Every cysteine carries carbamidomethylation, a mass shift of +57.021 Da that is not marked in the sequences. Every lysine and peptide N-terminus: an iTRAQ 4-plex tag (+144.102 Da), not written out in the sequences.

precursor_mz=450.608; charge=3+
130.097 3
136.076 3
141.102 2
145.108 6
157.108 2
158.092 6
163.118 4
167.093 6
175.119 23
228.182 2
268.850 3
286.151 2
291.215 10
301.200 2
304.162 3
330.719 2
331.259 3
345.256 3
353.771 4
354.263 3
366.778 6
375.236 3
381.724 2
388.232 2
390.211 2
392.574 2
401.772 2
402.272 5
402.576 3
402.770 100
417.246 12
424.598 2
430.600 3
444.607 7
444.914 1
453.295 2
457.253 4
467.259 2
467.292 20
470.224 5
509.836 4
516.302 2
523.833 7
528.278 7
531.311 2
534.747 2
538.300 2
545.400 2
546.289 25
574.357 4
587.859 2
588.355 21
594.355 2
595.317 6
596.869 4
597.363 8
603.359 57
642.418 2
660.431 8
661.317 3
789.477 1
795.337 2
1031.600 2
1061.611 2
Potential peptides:
1. KKDELER, confident
Formula: C50[13C]9H104N15[15N]3O17; Backbone bonds with an ion: 6 of 6; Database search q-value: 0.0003; Protein: Small ribosomal subunit protein uS7 (RPS5, P46782); Location: 192-198; Species: Homo sapiens; Observed mass: 1348.802 Da
Fragment matches: y1 = 175.119, y2 = 304.162, y3 = 417.246, y4 = 546.289, y5 = 661.317, y6^2 = 467.259, b2^2 = 345.256, b3^2 = 402.770, b4^2 = 467.292, b5^2 = 523.833, b6^2 = 588.355, y1-18 = 157.108, y1-17 = 158.092, y2-18 = 286.151, y4-18 = 528.278, prec-18^3 = 444.607, int KD = 388.232, whole tag = 145.108

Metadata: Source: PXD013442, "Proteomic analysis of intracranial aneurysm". This sample is of Homo sapiens origin. The sample: material: brain vessel tissue; groups in itraq mix: control and three intracranial aneurysm subgroups (pooled). Proteolytic enzyme: trypsin. Which instrument and fragmentation? LTQ Orbitrap and HCD.